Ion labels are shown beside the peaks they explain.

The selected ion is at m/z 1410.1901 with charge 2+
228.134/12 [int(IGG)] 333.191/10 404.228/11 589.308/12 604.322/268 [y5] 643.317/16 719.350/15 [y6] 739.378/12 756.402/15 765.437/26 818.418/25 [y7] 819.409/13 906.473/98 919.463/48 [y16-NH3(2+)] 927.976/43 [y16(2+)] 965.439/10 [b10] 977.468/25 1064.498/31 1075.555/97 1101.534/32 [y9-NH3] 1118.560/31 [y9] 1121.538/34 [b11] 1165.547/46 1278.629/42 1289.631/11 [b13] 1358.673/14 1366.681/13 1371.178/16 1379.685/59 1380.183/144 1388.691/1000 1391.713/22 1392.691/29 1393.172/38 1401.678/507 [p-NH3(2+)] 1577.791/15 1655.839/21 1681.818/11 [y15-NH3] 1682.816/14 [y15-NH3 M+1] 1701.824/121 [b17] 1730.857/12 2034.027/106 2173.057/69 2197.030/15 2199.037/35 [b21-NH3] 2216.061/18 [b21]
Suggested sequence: VMGFIGGTSDRPAPISDK[Carbamyl]EVDAIMNR 0.35
Neutral mass: 2818.366 Da

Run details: Peptides were generated by digestion with trypsin. MS instrument: Q Exactive HF | fragmentation: HCD.